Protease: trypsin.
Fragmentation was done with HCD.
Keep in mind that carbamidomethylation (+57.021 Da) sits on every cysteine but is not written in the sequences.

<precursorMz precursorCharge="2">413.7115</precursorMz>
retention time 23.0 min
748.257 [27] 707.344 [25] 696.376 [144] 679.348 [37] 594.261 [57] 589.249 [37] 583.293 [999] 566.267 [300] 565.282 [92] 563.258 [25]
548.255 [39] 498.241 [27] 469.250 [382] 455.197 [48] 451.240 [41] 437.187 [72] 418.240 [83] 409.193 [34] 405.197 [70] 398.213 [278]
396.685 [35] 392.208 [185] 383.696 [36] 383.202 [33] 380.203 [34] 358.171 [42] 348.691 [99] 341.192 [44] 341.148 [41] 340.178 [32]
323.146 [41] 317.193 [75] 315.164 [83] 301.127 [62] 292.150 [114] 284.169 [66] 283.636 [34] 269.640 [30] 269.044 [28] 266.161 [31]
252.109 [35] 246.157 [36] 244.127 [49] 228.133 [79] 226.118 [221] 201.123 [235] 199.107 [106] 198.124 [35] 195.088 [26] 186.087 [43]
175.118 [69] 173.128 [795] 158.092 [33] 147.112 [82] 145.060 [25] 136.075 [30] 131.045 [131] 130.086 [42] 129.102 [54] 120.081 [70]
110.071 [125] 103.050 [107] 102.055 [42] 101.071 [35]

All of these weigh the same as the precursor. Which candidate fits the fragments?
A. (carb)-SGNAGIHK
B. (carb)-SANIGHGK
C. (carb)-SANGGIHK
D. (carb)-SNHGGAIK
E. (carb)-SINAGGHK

E.

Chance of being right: 99%
Peak annotations: 103.050 a1, 110.071 immonium H, 129.102 y1-18, 130.086 y1-17, 131.045 b1, 147.112 y1, 158.092 int(NA-28), 186.087 int(NA), 195.088 int(GH), 226.118 b2-18, 228.133 int(IN), 244.127 b2, 252.109 int(GGH), 266.161 y2-18, 283.636 y6-17^2+, 284.169 y2, 292.150 y6^2+, 323.146 int(AGGH), 340.178 y7-17^2+, 341.148 b3-17, 341.192 y3, 348.691 y7^2+, 358.171 b3, 380.203 y4-18, 398.213 y4, 405.197 parent-17^2+, 469.250 y5, 566.267 y6-17, 583.293 y6, 679.348 y7-17, 696.376 y7